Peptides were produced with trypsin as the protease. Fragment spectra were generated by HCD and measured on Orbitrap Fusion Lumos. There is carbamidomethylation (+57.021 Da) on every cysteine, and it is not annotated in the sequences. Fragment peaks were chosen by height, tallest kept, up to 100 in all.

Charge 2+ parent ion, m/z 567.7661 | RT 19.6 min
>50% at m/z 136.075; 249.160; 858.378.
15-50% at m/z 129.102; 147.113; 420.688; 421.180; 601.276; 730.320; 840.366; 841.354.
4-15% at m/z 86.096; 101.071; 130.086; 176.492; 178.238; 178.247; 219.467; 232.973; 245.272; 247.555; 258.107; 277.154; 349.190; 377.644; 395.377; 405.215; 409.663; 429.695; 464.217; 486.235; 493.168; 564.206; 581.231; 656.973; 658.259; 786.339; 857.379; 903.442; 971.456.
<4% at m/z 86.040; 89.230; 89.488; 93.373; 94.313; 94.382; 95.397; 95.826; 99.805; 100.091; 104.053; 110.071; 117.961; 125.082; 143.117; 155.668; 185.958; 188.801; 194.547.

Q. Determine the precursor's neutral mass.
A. 1133.518 Da, i.e. (m/z − 1.00728) × 2.

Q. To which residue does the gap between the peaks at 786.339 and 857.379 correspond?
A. With a residue mass of 71.037, alanine (A) matches the gap of 71.040.

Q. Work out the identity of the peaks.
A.
  249.16 a2
  136.08 imm. Y
  858.38 y7
  841.35 y7-NH3
  730.32 y6
  601.28 y5
  147.11 y1
  421.18 y7-NH3²⁺
  129.10 y1-H2O
  857.38 b7
  486.24 y8²⁺
  86.10 imm. L/I
  349.19 y3
  971.46 y8
  464.22 y4
  130.09 y1-NH3
  277.15 b2
  101.07 imm. Q
  786.34 b6
  405.22 b3
  429.70 y7²⁺
  258.11 int. QE
  110.07 imm. H
  104.05 imm. M

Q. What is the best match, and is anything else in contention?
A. YIQEHDAMK (very strong, 99%)

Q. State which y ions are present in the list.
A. y1, y3, y4, y5, y6, y7 and y8.

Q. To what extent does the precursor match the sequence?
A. The computed m/z is 567.7660; the error is therefore +0.1 ppm.

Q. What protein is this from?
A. Alanine--tRNA ligase (alaS, A0AAD1BIR5), residues 761 to 769.